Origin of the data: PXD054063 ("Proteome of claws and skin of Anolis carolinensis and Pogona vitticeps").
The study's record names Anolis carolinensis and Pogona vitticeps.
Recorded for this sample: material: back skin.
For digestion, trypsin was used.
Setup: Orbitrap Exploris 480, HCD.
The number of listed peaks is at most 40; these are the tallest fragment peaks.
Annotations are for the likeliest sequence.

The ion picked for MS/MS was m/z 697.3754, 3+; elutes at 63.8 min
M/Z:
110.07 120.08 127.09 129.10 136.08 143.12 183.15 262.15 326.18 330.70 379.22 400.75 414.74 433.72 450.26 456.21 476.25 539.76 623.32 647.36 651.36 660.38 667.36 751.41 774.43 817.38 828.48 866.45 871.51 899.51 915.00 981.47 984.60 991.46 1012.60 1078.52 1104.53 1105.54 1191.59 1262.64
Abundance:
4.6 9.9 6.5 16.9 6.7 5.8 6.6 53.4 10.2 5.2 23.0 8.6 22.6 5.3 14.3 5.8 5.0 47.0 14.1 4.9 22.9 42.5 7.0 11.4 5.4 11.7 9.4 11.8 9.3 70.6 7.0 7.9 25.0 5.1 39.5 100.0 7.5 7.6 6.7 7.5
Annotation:
imm(F): 120.08
imm(Y): 136.08
y2+: 262.15
b5++: 330.70
b6++: 379.22
b7++: 414.74
y7++: 433.72
b8++: 450.26
internal PDDK: 456.21
y4+: 476.25
y9++: 539.76
y5+: 623.32
b5+: 660.38
y6+: 751.41
b7+: 828.48
y7+: 866.45
b8+: 899.51
y8+: 981.47
a9+: 984.60
b9+: 1012.60
y9+: 1078.52
y11+: 1262.64
Peptide matches:
- YRILNPAAIPDDKFVDSR | firm
Formula: C94H148N26O28; Error: +4.2 ppm; Intensity explained: 78%; Cleavages seen: 11 of 17; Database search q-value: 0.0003; Protein match: LOW QUALITY PROTEIN: myosin-7B (MYH7B, A0ABM5G4M9); Position in protein: 786-803; Neutral mass: 2089.104 Da; Order not shown by the fragments: Y1-N5, V15-D16, S17-R18